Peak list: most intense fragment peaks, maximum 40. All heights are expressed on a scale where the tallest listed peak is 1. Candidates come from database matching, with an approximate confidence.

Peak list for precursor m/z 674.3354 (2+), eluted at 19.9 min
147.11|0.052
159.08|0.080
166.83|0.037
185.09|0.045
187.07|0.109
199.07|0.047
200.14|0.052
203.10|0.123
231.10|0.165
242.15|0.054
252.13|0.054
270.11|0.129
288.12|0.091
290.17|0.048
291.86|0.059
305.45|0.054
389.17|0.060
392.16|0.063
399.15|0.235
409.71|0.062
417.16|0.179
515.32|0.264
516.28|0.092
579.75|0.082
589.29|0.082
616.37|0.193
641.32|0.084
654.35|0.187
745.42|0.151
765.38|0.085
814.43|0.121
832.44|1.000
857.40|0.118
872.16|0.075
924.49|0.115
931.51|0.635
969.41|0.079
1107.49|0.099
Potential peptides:
1. ADTEVSETPTAVK 99%
Modifications: none | Elemental formula: C56H94N14O24 | Share of listed intensity explained: 68% | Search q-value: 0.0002 | Neutral mass: 1346.656 Da
Fragment assignments:
832.44,y8
931.51,y9
515.32,y5
399.15,b4-H2O
616.37,y6
417.16,b4
231.10,internal TE
745.42,y7
270.11,b3-H2O
203.10,internal TE-CO
814.43,y8-H2O
187.07,b2
288.12,b3
159.08,a2
389.17,a4
147.11,y1

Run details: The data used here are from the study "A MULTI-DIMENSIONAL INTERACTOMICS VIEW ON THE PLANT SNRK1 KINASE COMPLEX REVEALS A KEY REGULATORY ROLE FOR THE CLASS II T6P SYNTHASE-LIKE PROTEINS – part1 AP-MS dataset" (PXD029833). The biological source of the sample is Arabidopsis thaliana. The digesting enzyme was trypsin.